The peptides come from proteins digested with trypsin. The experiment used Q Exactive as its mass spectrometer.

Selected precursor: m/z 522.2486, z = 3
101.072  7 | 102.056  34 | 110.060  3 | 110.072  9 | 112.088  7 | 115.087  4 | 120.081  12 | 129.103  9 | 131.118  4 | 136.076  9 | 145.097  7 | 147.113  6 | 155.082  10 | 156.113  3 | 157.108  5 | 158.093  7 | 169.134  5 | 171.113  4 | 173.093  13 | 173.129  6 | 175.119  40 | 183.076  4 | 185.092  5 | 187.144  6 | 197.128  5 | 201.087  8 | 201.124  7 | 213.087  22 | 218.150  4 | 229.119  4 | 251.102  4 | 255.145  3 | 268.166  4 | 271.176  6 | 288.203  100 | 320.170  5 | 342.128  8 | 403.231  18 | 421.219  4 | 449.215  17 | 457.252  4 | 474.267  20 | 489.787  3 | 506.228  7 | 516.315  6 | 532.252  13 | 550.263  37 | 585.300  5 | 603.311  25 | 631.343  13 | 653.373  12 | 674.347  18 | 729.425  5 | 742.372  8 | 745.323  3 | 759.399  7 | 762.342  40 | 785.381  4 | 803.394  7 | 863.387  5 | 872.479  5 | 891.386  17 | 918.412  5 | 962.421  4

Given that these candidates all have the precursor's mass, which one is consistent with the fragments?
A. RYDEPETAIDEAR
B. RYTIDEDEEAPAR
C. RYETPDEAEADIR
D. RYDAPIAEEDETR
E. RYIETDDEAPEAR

Candidate C. For the b and y ions, the match counts are 6 for A, 3 for B, 14 for C, 3 for D and 2 for E.

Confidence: secure, 99%
Peaks accounted for: {"y1": 175.119, "y2": 288.203, "y3": 403.231, "y4": 474.267, "y5": 603.311, "y6": 674.347, "y7": 803.394, "y8": 918.412, "b2": 320.170, "b3": 449.215, "b4": 550.263, "b6": 762.342, "b7": 891.386, "b8": 962.421, "y1-18": 157.108, "y1-17": 158.093, "y2-17": 271.176, "y5-18": 585.300, "y7-18": 785.381, "b4-18": 532.252, "b6-17": 745.323, "a3": 421.219, "a7": 863.387, "internal EA-28": 173.093, "internal EA-18": 183.076, "internal PD-28": 185.092, "internal EA": 201.087, "internal DI-28": 201.124, "internal PD": 213.087, "internal DI": 229.119, "internal PDE": 342.128, "Imm-E": 102.056, "Imm-R-17": 112.088, "Imm-Y": 136.076}